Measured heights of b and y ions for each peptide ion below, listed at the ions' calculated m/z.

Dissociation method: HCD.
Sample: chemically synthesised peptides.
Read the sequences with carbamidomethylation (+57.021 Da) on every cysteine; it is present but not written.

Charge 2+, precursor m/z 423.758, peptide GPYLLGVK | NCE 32
1) 147.11=0.290 "y1"
2) 155.08=0.569 "b2"
3) 246.18=0.096 "y2"
4) 303.20=0.397 "y3"
5) 318.14=0.190 "b3"
6) 395.25=0.347 "y7(2+)"
7) 416.29=0.513 "y4"
8) 431.23=0.040 "b4"
9) 529.37=0.551 "y5"
10) 544.31=0.030 "b5"
11) 692.43=1.000 "y6"
12) 789.49=0.020 "y7"

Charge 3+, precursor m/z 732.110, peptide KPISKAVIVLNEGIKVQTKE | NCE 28
1) 148.06=0.504 "y1"
2) 226.15=0.287 "b2"
3) 276.16=0.760 "y2"
4) 339.24=0.384 "b3"
5) 362.74=0.112 "b7(2+)"
6) 366.72=0.124 "y6(2+)"
7) 377.20=0.395 "y3"
8) 419.28=0.429 "b8(2+)"
9) 426.27=0.273 "b4"
10) 451.77=0.362 "y8(2+)"
11) 468.82=0.670 "b9(2+)"
12) 505.26=0.355 "y4"
13) 516.29=0.175 "y9(2+)"
14) 525.36=0.409 "b10(2+)"
15) 554.37=0.189 "b5"
16) 573.31=0.402 "y10(2+)"
17) 582.38=0.165 "b11(2+)"
18) 604.33=0.533 "y5"
19) 625.40=0.192 "b6"
20) 629.85=0.419 "y11(2+)"
21) 646.90=0.349 "b12(2+)"
22) 675.41=0.287 "b13(2+)"
23) 679.39=0.226 "y12(2+)"
24) 724.47=0.458 "b7"
25) 735.93=0.159 "y13(2+)"
26) 785.46=0.148 "y14(2+)"
27) 796.00=0.081 "b15(2+)"
28) 820.98=0.163 "y15(2+)"
29) 837.56=0.655 "b8"
30) 845.53=0.407 "b16(2+)"
31) 885.03=0.137 "y16(2+)"
32) 902.53=1.000 "y8"
33) 909.56=0.347 "b17(2+)"
34) 928.55=0.398 "y17(2+)"
35) 936.62=0.591 "b9"
36) 960.09=0.426 "b18(2+)"
37) 985.09=0.224 "y18(2+)"
38) 1031.57=0.357 "y9"
39) 1033.61=0.640 "y19(2+)"
40) 1049.71=0.301 "b10"
41) 1145.62=0.830 "y10"
42) 1163.75=0.077 "b11"
43) 1258.70=0.428 "y11"
44) 1292.79=0.123 "b12"
45) 1349.82=0.081 "b13"
46) 1357.77=0.257 "y12"

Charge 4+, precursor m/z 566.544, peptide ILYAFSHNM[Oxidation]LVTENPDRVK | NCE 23
1) 147.11=0.006 "y1"
2) 227.18=0.177 "b2"
3) 307.68=0.012 "y5(2+)"
4) 364.71=0.017 "y6(2+)"
5) 390.24=0.006 "b3"
6) 479.75=0.015 "y8(2+)"
7) 529.29=0.006 "y9(2+)"
8) 547.26=0.011 "b9(2+)"
9) 552.61=0.021 "y14(3+)"
10) 601.63=0.081 "y15(3+)"
11) 614.36=0.034 "y5"
12) 625.31=0.123 "y16(3+)"
13) 659.35=0.019 "y11(2+)"
14) 679.67=1.000 "y17(3+)"
15) 716.37=0.006 "y12(2+)"
16) 717.36=0.331 "y18(3+)"
17) 728.40=0.017 "y6"
18) 784.90=0.014 "y13(2+)"
19) 828.41=0.022 "y14(2+)"
20) 857.45=0.006 "y7"
21) 901.95=0.027 "y15(2+)"
22) 937.46=0.005 "y16(2+)"
23) 958.50=0.021 "y8"

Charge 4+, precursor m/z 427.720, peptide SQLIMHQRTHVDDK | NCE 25
1) 147.11=0.147 "y1"
2) 216.10=0.418 "b2"
3) 262.14=0.402 "y2"
4) 329.18=0.036 "b3"
5) 377.17=0.044 "y3"
6) 379.19=0.066 "y9(3+)"
7) 419.72=0.033 "b7(2+)"
8) 422.87=0.183 "y10(3+)"
9) 435.73=0.011 "y7(2+)"
10) 460.57=0.318 "y11(3+)"
11) 476.24=0.032 "y4"
12) 482.91=0.025 "b12(3+)"
13) 498.26=1.000 "y12(3+)"
14) 499.75=0.141 "y8(2+)"
15) 521.26=0.010 "b13(3+)"
16) 540.95=0.033 "y13(3+)"
17) 568.28=0.297 "y9(2+)"
18) 613.29=0.021 "y5"
19) 616.82=0.219 "b10(2+)"
20) 633.80=0.567 "y10(2+)"
21) 690.35=0.135 "y11(2+)"
22) 714.34=0.010 "y6"
23) 998.50=0.010 "y8"

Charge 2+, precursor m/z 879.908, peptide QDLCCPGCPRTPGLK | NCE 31
1) 147.11=0.125 "y1"
2) 244.09=0.298 "b2"
3) 357.18=0.354 "b3"
4) 414.27=0.237 "y4"
5) 517.21=0.242 "b4"
6) 541.79=0.099 "y10(2+)"
7) 621.81=0.104 "y11(2+)"
8) 677.24=0.089 "b5"
9) 701.82=0.090 "y12(2+)"
10) 758.37=0.275 "y13(2+)"
11) 768.47=0.402 "y7"
12) 806.86=0.093 "b14(2+)"
13) 815.88=0.101 "y14(2+)"
14) 1082.58=1.000 "y10"
15) 1242.61=0.374 "y11"
16) 1402.64=0.201 "y12"

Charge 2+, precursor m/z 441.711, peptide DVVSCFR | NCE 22
1) 175.12=0.014 "y1"
2) 215.10=0.481 "b2"
3) 285.13=0.005 "y4(2+)"
4) 314.17=0.085 "b3"
5) 322.19=0.019 "y2"
6) 334.66=0.199 "y5(2+)"
7) 384.20=0.007 "y6(2+)"
8) 401.20=0.014 "b4"
9) 482.22=0.087 "y3"
10) 569.25=0.637 "y4"
11) 668.32=1.000 "y5"

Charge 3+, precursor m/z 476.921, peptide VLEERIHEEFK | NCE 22
1) 147.11=0.010 "y1"
2) 213.16=0.123 "b2"
3) 294.18=0.060 "y2"
4) 342.20=0.008 "b3"
5) 345.17=0.008 "y5(2+)"
6) 423.22=0.009 "y3"
7) 439.25=0.013 "b7(2+)"
8) 471.24=0.035 "b4"
9) 479.76=0.018 "y7(2+)"
10) 503.77=0.010 "b8(2+)"
11) 544.28=0.091 "y8(2+)"
12) 552.27=0.015 "y4"
13) 568.29=0.106 "b9(2+)"
14) 608.80=1.000 "y9(2+)"
15) 627.35=0.005 "b5"
16) 641.82=0.017 "b10(2+)"
17) 665.34=0.568 "y10(2+)"
18) 689.33=0.007 "y5"
19) 740.43=0.005 "b6"

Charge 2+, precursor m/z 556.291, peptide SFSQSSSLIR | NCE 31
1) 175.12=0.168 "y1"
2) 235.11=0.326 "b2"
3) 288.20=0.103 "y2"
4) 322.14=0.043 "b3"
5) 401.29=0.056 "y3"
6) 488.32=0.049 "y4"
7) 575.35=0.222 "y5"
8) 662.38=0.615 "y6"
9) 790.44=0.224 "y7"
10) 877.47=1.000 "y8"

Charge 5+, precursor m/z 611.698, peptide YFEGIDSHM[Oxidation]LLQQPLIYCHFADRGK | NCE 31
1) 147.11=0.051 "y1"
2) 159.09=0.044 "y4(3+)"
3) 204.13=0.013 "y2"
4) 311.14=0.230 "b2"
5) 360.24=0.085 "y3"
6) 415.72=0.082 "y7(2+)"
7) 440.18=0.077 "b3"
8) 475.26=0.040 "y4"
9) 492.92=0.233 "y12(3+)"
10) 495.73=0.104 "y8(2+)"
11) 497.20=0.043 "b4"
12) 546.30=0.100 "y5"
13) 548.72=0.126 "b9(2+)"
14) 577.26=0.333 "y9(2+)"
15) 605.27=0.236 "b10(2+)"
16) 610.29=0.025 "b5"
17) 633.81=0.671 "y10(2+)"
18) 661.81=0.075 "b11(2+)"
19) 690.35=0.252 "y11(2+)"
20) 693.37=0.148 "y6"
21) 725.84=0.047 "b12(2+)"
22) 738.87=1.000 "y12(2+)"
23) 789.87=0.022 "b13(2+)"
24) 802.90=0.028 "y13(2+)"
25) 830.43=0.133 "y7"
26) 990.46=0.089 "y8"
27) 1096.44=0.021 "b9"
28) 1153.52=0.127 "y9"
29) 1209.52=0.052 "b10"
30) 1266.60=0.020 "y10"
31) 1322.61=0.047 "b11"